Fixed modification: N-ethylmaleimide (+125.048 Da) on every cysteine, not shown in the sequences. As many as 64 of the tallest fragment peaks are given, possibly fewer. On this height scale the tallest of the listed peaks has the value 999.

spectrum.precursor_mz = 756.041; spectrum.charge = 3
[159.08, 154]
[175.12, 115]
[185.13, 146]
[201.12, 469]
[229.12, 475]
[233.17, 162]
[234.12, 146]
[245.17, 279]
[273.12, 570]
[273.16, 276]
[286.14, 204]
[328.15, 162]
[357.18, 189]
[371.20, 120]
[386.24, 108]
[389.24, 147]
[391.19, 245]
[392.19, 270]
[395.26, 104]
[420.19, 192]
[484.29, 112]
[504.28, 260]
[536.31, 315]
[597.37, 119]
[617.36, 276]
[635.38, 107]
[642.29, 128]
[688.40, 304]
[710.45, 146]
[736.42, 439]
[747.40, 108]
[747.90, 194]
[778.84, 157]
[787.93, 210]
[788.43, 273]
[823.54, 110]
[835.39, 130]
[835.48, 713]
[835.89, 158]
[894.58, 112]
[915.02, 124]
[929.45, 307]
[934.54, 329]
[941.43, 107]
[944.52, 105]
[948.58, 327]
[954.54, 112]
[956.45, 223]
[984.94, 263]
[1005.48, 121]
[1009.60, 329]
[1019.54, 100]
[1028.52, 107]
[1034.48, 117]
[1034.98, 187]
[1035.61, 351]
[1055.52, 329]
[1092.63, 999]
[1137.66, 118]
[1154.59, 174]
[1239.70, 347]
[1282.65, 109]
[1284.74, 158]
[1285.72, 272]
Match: (+26.02)-VFLYDGTSSELVGEFGSPAHK, 0.35; none of these, 0.65
Labelled peaks: {"a2": 245.17, "b2": 273.16, "b3": 386.24, "y9": 929.45, "y10": 1028.52}

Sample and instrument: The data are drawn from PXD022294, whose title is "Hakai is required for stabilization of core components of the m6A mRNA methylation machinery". The sample material stems from Drosophila melanogaster. Experimental condition: strain: S2R+; material: cells; silac mix: Hakai knockdown (heavy) vs lacZ control knockdown (light), forward. The digesting enzyme was trypsin. The peptide ions were fragmented by HCD; the mass spectrometer was Q Exactive Plus.